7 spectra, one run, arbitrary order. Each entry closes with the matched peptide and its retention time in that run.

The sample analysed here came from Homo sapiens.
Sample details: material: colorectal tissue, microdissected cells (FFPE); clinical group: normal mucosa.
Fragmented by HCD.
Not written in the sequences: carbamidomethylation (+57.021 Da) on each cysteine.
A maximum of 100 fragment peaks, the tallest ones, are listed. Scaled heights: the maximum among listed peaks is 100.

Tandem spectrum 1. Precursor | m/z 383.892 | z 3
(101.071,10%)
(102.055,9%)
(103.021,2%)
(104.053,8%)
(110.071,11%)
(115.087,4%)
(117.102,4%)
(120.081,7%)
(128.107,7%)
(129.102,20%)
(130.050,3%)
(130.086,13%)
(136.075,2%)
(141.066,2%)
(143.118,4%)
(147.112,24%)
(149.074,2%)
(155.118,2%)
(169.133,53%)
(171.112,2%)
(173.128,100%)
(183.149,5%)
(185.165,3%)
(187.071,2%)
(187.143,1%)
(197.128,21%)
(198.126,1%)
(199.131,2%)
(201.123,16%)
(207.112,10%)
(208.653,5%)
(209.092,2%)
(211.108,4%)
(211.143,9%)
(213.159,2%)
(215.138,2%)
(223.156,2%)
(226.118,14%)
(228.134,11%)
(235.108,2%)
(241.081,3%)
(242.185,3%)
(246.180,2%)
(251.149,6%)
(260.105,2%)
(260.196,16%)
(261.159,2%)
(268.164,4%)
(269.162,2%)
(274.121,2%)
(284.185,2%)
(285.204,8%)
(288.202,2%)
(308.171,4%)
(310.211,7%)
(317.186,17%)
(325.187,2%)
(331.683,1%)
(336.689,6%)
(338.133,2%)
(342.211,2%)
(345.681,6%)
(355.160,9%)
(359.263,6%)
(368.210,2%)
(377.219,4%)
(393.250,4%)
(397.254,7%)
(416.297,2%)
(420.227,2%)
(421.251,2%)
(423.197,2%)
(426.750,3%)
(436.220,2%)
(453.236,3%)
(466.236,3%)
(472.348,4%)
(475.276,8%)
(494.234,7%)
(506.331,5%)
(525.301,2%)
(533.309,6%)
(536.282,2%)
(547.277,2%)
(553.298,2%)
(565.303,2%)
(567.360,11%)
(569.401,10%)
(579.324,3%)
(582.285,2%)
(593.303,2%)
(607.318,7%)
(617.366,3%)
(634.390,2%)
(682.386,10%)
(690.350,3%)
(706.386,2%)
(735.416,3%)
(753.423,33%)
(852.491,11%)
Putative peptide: TVPVADGLHLK
Estimated confidence: 99%
Other contenders: -
Identified fragments: 110.071: immonium H, 129.102: y1-18, 130.086: y1-17, 147.112: y1, 173.128: a2, 199.131: y3^2+, 201.123: b2, 242.185: y2-18, 260.196: y2, 268.164: PVA internal, 284.185: y5^2+, 308.171: GLH internal, 317.186: y9^3+, 368.210: y7-18^2+, 377.219: y7^2+, 397.254: y3, 421.251: GLHL internal, 423.197: DGLH internal, 426.750: y8^2+, 475.276: y9^2+, 553.298: PVADGL internal, 567.360: y5, 682.386: y6, 852.491: y8
Elution time: 98.2 minutes

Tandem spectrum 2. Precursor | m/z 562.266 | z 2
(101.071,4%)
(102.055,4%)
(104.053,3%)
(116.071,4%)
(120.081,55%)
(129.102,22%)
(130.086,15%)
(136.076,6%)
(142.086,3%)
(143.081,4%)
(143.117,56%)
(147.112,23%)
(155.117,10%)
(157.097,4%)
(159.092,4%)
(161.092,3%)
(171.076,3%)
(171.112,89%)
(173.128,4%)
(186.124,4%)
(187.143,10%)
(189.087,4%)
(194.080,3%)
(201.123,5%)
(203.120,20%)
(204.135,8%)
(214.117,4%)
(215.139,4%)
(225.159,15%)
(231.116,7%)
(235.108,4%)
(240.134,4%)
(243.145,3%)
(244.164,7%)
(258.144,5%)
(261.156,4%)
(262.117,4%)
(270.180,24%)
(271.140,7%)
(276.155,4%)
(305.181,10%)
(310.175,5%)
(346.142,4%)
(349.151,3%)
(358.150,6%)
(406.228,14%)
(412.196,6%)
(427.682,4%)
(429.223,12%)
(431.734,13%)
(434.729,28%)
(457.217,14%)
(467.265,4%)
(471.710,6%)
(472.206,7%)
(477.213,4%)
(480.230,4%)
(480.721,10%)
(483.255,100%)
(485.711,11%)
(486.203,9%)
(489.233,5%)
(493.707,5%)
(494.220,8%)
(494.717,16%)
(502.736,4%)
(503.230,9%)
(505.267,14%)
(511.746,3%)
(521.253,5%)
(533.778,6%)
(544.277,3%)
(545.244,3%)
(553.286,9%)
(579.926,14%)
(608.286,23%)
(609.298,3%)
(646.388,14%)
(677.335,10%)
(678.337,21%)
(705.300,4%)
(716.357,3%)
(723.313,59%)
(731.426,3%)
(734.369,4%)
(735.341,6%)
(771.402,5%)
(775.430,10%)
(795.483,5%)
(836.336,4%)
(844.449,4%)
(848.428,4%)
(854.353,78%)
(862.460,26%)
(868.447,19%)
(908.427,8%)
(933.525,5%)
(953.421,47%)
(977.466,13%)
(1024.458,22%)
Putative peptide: VAVMDSDTTGK
Estimated confidence: 99%
Other contenders: -
Identified fragments: 104.053: immonium M, 129.102: y1-18, 130.086: y1-17, 143.117: a2, 147.112: y1, 171.112: b2, 186.124: y2-18, 204.135: y2, 270.180: b3, 305.181: y3, 346.142: VMD internal, 406.228: y4, 427.682: y8^2+, 477.213: y9^2+, 521.253: y5, 608.286: y6, 705.300: y7-18, 723.313: y7, 836.336: y8-18, 854.353: y8, 953.421: y9, 1024.458: y10
Elution time: 55.3 minutes

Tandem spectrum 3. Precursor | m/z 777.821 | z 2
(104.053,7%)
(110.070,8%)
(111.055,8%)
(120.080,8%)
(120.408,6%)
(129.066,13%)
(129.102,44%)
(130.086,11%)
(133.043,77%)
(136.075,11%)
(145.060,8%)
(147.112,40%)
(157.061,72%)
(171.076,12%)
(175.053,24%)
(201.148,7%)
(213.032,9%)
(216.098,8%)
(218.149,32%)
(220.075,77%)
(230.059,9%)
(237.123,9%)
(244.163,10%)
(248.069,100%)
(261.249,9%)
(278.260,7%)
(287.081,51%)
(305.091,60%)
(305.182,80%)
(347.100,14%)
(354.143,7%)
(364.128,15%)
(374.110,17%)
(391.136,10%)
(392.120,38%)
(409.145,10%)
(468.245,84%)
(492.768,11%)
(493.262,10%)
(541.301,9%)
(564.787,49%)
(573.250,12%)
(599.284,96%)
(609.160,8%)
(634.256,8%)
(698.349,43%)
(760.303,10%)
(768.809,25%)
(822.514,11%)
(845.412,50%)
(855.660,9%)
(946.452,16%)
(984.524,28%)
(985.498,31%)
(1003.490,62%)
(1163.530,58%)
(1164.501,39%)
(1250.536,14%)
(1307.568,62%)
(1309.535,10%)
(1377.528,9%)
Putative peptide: CSGSCGTFVMYSAK
Estimated confidence: 99%
Other contenders: -
Identified fragments: 104.053: immonium M, 120.080: immonium F, 129.102: y1-18, 130.086: y1-17, 133.043: a1, 136.075: immonium Y, 145.060: SG internal, 147.112: y1, 218.149: y2, 220.075: a2, 230.059: b2-18, 248.069: b2, 287.081: b3-18, 305.091: b3, 305.182: y3, 364.128: a4, 374.110: b4-18, 392.120: b4, 468.245: y4, 573.250: y10-18^2+, 599.284: y5, 698.349: y6, 768.809: precursor-18^2+, 845.412: y7, 946.452: y8, 1003.490: y9, 1163.530: y10, 1250.536: y11, 1307.568: y12
Elution time: 97.6 minutes

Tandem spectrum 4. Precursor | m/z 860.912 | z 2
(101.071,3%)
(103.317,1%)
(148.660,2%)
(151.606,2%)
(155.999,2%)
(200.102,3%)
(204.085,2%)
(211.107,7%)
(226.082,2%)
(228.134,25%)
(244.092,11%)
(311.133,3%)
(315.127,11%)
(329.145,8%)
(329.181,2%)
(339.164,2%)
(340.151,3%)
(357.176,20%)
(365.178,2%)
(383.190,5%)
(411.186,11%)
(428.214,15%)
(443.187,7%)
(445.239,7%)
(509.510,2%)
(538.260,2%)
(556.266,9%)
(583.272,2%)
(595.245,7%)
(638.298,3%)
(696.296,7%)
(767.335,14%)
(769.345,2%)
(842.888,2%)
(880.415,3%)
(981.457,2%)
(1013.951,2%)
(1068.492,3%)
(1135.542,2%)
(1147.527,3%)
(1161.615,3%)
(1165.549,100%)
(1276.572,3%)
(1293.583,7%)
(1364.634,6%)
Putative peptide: LNEAQPSTIATSMRDS
Estimated confidence: 99%
Other contenders: -
Identified fragments: 101.071: immonium Q, 200.102: AQ internal, 211.107: b2-17, 226.082: NE-18 internal, 228.134: b2, 244.092: NE internal, 311.133: EAQ-18 internal, 315.127: NEA internal, 329.145: EAQ internal, 329.181: a3, 339.164: b3-18, 340.151: b3-17, 357.176: b3, 411.186: b4-17, 428.214: b4, 443.187: NEAQ internal, 538.260: b5-18, 556.266: b5, 583.272: y11^2+, 595.245: y5, 638.298: y12-18^2+, 696.296: y6, 767.335: y7, 880.415: y8, 981.457: y9, 1068.492: y10, 1147.527: y11-18, 1165.549: y11, 1276.572: y12-17, 1293.583: y12, 1364.634: y13
Elution time: 99.8 minutes

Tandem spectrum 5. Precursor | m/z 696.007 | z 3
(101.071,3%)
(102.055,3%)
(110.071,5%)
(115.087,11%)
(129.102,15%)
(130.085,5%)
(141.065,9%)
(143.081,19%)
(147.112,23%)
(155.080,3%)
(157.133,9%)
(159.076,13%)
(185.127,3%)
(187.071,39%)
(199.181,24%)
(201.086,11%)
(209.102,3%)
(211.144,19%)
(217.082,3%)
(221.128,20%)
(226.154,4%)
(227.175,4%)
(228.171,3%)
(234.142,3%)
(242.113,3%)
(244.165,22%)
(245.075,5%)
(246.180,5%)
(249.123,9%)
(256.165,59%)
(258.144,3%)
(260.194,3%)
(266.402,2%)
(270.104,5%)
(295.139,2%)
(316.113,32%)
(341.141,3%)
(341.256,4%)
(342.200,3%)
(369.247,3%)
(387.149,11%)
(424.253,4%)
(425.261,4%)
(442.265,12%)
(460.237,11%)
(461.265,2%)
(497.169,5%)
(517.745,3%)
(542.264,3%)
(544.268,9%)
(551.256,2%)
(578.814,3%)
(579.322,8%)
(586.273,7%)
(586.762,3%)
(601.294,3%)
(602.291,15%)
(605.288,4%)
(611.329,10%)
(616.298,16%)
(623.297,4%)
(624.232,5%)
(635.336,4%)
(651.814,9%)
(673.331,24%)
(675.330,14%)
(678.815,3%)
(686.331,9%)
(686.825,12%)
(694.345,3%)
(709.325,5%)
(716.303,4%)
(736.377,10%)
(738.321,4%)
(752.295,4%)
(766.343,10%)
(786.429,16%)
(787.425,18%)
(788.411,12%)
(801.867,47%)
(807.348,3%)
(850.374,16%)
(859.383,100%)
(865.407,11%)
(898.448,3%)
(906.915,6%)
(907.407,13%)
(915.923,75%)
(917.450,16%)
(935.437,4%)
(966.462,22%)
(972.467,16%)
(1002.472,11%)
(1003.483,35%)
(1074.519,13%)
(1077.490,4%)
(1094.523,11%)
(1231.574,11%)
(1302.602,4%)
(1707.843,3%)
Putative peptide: AAILDANDAHQTETSSSQVK
Estimated confidence: 99%
Other contenders: -
Identified fragments: 101.071: immonium Q, 102.055: immonium E, 110.071: immonium H, 115.087: a2, 129.102: y1-18, 130.085: y1-17, 143.081: b2, 147.112: y1, 157.133: AI-28 internal, 159.076: DA-28 internal, 185.127: AI internal, 187.071: DA internal, 199.181: IL-28 internal, 209.102: AH internal, 227.175: IL internal, 228.171: a3, 246.180: y2, 256.165: b3, 341.256: a4, 342.200: ILD internal, 369.247: b4, 461.265: y4, 602.291: b12-18^2+, 616.298: y11^2+, 635.336: y6, 651.814: y12^2+, 709.325: y13^2+, 736.377: y7, 766.343: y14^2+, 801.867: y15^2+, 850.374: y16-18^2+, 859.383: y16^2+, 865.407: y8, 906.915: y17-18^2+, 907.407: y17-17^2+, 915.923: y17^2+, 966.462: y9, 972.467: y18^2+, 1077.490: y10-17, 1094.523: y10, 1231.574: y11, 1302.602: y12
Elution time: 76.1 minutes

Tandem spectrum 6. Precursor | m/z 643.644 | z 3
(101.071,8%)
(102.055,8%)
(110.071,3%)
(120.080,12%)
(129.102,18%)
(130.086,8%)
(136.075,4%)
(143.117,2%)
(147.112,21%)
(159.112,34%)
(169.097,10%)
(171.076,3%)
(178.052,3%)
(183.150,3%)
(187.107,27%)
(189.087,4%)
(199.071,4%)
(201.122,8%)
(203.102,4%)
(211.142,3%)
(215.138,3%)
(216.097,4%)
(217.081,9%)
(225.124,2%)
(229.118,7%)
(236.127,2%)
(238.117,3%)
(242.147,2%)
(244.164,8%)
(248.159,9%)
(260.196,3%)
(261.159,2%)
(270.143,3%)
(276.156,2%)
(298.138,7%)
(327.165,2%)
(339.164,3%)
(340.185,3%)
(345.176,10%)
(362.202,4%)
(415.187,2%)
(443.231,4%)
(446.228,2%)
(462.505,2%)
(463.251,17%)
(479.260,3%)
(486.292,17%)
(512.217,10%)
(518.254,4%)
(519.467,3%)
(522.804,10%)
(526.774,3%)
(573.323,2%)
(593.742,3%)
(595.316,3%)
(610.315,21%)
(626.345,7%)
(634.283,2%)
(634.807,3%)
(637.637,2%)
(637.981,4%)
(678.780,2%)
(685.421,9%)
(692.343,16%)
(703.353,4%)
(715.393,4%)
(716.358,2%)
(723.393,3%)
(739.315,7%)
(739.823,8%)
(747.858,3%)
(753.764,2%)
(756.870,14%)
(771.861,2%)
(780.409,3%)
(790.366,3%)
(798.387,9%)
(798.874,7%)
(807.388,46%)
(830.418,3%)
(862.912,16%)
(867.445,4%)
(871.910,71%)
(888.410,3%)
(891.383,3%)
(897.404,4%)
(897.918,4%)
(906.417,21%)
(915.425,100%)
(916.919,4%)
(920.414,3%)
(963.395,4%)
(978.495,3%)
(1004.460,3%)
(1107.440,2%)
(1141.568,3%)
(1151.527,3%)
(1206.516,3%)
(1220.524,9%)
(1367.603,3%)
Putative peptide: VSETESRGSESGIFTNTK
Estimated confidence: 99%
Other contenders: -
Identified fragments: 102.055: immonium E, 120.080: immonium F, 129.102: y1-18, 130.086: y1-17, 147.112: y1, 159.112: a2, 169.097: b2-18, 187.107: b2, 189.087: SE-28 internal, 199.071: SE-18 internal, 216.097: TN internal, 217.081: SE internal, 248.159: y2, 261.159: IF internal, 298.138: b3-18, 345.176: y3-17, 362.202: y3, 415.187: b8-17^2+, 446.228: y4-17, 463.251: y4, 610.315: y5, 637.637: precursor-18^3+, 692.343: y13^2+, 723.393: y6, 747.858: y14-18^2+, 756.870: y14^2+, 798.387: y15-18^2+, 798.874: y15-17^2+, 807.388: y15^2+, 862.912: y16-18^2+, 867.445: y8, 871.910: y16^2+, 906.417: y17-18^2+, 915.425: y17^2+, 1206.516: b12
Elution time: 73.4 minutes

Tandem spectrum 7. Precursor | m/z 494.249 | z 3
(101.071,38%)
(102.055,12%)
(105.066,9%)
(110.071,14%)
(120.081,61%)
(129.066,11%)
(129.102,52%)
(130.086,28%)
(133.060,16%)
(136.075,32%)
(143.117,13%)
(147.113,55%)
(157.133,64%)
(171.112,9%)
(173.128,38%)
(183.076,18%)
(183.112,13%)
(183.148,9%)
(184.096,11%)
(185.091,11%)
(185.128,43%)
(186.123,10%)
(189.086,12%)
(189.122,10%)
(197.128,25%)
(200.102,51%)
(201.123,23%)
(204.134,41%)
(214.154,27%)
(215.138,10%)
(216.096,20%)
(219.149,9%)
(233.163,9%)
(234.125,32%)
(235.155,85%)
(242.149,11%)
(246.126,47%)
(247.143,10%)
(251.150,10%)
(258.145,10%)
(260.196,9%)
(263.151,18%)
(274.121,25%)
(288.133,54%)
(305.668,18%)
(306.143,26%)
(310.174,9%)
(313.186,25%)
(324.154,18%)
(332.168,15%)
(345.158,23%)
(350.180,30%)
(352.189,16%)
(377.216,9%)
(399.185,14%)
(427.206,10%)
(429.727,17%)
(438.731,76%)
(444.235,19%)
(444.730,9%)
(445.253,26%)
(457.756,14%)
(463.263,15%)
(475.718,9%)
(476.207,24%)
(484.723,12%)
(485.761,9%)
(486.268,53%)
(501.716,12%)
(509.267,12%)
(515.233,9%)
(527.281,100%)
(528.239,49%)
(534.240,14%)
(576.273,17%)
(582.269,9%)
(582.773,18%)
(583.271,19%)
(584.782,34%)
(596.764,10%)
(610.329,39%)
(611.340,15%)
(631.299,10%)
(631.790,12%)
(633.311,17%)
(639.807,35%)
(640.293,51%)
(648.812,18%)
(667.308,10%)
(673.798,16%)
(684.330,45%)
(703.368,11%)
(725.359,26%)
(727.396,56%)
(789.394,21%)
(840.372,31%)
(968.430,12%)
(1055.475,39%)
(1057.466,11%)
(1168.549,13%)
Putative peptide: IAQLSQDDSGRYK
Estimated confidence: 99%
Other contenders: -
Identified fragments: 101.071: immonium Q, 129.102: y1-18, 130.086: y1-17, 136.075: immonium Y, 147.113: y1, 157.133: a2, 185.128: b2, 305.668: y5^2+, 310.174: y2, 313.186: b3, 475.718: y8-18^2+, 476.207: y8-17^2+, 484.723: y8^2+, 528.239: y9^2+, 576.273: y10-17^2+, 584.782: y10^2+, 610.329: y5, 639.807: y11-18^2+, 640.293: y11-17^2+, 648.812: y11^2+, 684.330: y12^2+, 725.359: y6, 840.372: y7, 968.430: y8, 1055.475: y9, 1168.549: y10
Elution time: 60.9 minutes